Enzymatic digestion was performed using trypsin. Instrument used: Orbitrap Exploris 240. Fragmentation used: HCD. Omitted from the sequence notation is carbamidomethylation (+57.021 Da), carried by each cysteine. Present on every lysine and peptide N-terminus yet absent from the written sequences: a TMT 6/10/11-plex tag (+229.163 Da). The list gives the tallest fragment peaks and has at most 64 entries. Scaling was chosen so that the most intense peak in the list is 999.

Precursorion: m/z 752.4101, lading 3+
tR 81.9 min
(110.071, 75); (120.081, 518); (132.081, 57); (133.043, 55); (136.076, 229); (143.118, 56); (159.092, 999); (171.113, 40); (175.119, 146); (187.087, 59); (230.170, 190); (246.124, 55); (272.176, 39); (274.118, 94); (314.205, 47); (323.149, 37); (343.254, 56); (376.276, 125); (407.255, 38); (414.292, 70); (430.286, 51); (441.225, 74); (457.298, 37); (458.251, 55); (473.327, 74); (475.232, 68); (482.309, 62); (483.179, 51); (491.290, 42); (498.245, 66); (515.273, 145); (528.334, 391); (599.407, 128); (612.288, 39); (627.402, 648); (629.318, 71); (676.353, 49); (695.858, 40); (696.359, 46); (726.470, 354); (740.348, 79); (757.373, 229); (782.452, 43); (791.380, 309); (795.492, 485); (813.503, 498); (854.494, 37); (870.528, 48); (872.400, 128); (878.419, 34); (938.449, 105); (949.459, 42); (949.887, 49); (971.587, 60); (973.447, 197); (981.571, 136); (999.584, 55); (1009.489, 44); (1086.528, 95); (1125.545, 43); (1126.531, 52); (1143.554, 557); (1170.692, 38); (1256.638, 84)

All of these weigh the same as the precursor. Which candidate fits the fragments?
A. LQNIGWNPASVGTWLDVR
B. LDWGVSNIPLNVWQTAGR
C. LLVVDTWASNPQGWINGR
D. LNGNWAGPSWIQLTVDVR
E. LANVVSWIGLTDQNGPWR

(E)
Matched ions (b and y): 2 for A, 2 for B, 2 for C, 3 for D and 17 for E.

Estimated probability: 99%
Marked peaks: IG-CO internal = 143.12, immonium W = 159.09, IG internal = 171.11, y1 = 175.12, tag ion = 230.17, SW-CO internal = 246.12, SW internal = 274.12, b1 = 343.25, b2 = 414.29, y3-NH3 = 441.23, y3 = 458.25, y4-NH3 = 498.25, y4 = 515.27, b3 = 528.33, a4 = 599.41, y5-NH3 = 612.29, b4 = 627.40, y5 = 629.32, b5 = 726.47, y6-NH3 = 740.35, y6 = 757.37, b6-H2O = 795.49, b6 = 813.50, y7 = 872.40, a7 = 971.59, y8 = 973.45, b7-H2O = 981.57, b7 = 999.58, y9 = 1086.53, y10-H2O = 1125.55, y10-NH3 = 1126.53, y10 = 1143.55, y11 = 1256.64